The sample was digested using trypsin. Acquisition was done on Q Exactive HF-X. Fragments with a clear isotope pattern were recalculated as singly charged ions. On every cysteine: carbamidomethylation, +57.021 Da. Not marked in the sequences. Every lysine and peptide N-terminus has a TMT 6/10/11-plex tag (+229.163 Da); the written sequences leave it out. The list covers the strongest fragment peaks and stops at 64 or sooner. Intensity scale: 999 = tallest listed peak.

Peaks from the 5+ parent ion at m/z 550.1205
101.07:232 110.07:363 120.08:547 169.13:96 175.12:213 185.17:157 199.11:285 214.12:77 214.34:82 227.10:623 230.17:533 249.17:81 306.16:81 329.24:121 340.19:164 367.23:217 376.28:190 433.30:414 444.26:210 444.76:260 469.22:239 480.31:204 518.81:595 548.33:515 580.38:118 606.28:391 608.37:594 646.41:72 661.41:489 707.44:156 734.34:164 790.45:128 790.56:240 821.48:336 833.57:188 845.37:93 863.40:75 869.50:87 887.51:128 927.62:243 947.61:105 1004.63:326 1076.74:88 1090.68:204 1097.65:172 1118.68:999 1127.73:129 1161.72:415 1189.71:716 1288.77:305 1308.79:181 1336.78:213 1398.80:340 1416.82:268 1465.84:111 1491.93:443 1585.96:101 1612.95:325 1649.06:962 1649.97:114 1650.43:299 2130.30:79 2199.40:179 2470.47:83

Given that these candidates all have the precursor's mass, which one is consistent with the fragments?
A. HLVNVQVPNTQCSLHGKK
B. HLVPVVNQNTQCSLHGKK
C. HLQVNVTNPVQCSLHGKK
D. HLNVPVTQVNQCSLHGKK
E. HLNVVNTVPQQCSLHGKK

C = HLQVNVTNPVQCSLHGKK. b and y ions matched to peaks: 6 for A, 6 for B, 9 for C, 6 for D and 6 for E.

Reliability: 95%
Identified fragments: 376.28 [y1], 790.56 [y3], 927.62 [y4], 1127.73 [y6], 367.23 [b1], 480.31 [b2], 608.37 [b3], 707.44 [b4], 821.48 [b5], 1398.80 [y8-NH3], 580.38 [a3], 101.07 [Q immonium], 110.07 [H immonium], 230.17 [whole tag]